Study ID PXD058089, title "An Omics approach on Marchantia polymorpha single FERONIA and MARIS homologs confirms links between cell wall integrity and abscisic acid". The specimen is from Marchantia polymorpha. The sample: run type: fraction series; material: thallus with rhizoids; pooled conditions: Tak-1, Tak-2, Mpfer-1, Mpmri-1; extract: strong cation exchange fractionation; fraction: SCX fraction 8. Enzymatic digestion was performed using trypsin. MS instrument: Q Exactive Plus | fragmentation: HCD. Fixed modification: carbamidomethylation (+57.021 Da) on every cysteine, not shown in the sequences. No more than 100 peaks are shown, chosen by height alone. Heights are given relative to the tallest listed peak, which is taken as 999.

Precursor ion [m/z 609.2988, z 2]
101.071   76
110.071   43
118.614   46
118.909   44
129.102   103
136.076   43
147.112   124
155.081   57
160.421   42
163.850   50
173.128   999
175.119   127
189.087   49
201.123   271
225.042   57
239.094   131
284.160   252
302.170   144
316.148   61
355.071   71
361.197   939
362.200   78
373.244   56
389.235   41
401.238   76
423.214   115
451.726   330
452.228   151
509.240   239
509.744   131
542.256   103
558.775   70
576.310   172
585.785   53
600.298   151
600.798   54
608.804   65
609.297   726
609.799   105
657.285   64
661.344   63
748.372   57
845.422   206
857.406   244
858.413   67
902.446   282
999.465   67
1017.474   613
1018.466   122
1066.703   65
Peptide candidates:
* TVDGPSGKDWR | almost certain
Modifications: none
Formula: C52H80N16O18
Error: -0.5 ppm
Intensity explained: 75%
Observed mass: 1216.583 Da
Order taken from the database: G7-D9
Annotated peaks:
| m/z | ion |
|---|---|
| 155.081 | internal GP |
| 173.128 | a2 |
| 175.119 | y1 |
| 201.123 | b2 |
| 316.148 | b3 |
| 361.197 | y2 |
| 362.200 | y2 isotope |
| 423.214 | y7++ |
| 451.726 | y8++ |
| 452.228 | y8++ isotope |
| 509.240 | y9++ |
| 509.744 | y9++ isotope |
| 558.775 | y10++ |
| 600.298 | precursor-H2O++ |
| 600.798 | precursor-H2O++ isotope |
| 609.297 | precursor++ |
| 609.799 | precursor++ isotope |
| 661.344 | y5 |
| 748.372 | y6 |
| 845.422 | y7 |
| 857.406 | b9 |
| 858.413 | b9 isotope |
| 902.446 | y8 |
| 999.465 | y9-H2O |
| 1017.474 | y9 |